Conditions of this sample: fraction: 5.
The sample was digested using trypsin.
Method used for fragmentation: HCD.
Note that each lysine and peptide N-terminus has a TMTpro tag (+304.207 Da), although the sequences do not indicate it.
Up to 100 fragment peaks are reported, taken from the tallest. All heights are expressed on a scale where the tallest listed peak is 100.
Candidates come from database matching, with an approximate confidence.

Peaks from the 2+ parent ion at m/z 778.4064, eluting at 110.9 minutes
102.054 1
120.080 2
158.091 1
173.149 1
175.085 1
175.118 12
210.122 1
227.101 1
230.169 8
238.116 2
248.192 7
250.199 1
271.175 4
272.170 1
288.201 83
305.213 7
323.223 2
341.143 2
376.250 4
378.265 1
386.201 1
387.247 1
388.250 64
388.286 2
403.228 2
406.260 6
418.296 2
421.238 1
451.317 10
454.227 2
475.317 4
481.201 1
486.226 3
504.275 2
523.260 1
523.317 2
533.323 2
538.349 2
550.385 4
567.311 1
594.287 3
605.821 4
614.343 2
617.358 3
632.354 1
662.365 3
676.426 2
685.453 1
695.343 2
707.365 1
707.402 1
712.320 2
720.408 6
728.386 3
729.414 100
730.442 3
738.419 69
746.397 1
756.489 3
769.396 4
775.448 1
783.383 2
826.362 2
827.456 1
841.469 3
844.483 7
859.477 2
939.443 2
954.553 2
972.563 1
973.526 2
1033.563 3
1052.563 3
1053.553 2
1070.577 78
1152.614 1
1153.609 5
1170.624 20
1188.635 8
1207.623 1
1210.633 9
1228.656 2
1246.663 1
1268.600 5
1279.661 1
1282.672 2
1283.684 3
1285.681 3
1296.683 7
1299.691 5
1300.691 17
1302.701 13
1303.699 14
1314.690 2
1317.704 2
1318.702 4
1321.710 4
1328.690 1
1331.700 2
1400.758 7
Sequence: T[Phospho]PENLITDIR
Assignment confidence: 99%
Runners-up: none
Modified residues: phosphorylation on T1 | Precursor mass error: +0.2 ppm | Cleavages seen: 9 of 9 | Order not fixed by the main ion series: none
What each peak is:
729.414: prec-H3PO4 2+
288.201: y2
1070.577: y9
1170.624: b8-H3PO4
175.118: y1
844.483: y7
305.213: intact tag
1268.600: b8
769.396: prec-H2O 2+
271.175: y2-NH3
486.226: b1
730.442: y6
841.469: b5-H3PO4
1052.563: y9-H2O
728.386: b4-H3PO4
617.358: y5
954.553: b6-H3PO4
826.362: b4
1053.553: y9-NH3
939.443: b5
614.343: b3-H3PO4
712.320: b3
504.275: y4
973.526: y8
454.227: internal PENL
341.143: internal PEN
403.228: y3
827.456: y7-NH3
158.091: y1-NH3
386.201: y3-NH3
227.101: internal PE
102.054: Imm-E
567.311: internal PENLI